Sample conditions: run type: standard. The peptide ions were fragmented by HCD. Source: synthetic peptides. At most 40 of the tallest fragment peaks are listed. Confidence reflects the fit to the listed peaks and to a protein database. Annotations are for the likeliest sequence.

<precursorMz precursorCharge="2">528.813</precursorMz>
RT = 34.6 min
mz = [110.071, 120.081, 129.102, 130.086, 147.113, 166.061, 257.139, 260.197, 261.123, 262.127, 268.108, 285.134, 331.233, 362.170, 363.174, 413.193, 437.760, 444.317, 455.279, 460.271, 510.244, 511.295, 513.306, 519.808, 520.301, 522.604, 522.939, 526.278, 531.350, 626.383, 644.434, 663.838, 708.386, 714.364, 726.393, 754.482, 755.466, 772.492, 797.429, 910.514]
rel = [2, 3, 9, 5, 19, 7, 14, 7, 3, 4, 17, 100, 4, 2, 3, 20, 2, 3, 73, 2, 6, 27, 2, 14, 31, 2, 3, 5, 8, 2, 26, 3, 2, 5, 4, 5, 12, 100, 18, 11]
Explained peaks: y1 +K = 147.113 | y2 +I = 260.197 | y3 +A = 331.233 | y4 +L = 444.317 | y5 +S = 531.350 | y6 +L = 644.434 | y7 +Q = 772.492 | y8^2+ +H = 455.279 | b2 +FH = 285.134 | b3 +Q = 413.193 | b4 +L = 526.278 | b6 +SL = 726.393 | b7 +A = 797.429 | b8 +I = 910.514 | y1-H2O = 129.102 | y1-NH3 = 130.086 | y7-H2O = 754.482 | y7-NH3 = 755.466 | b6-H2O = 708.386 | a2 = 257.139 | precursor-H2O^2+ = 519.808 | precursor-NH3^2+ = 520.301 | immonium H = 110.071 | immonium F = 120.081
Proposed peptide: FHQLSLAIK (99%)
Modified residues: none; Monoisotopic mass: 1055.6128 Da; Bond coverage: 8 of 8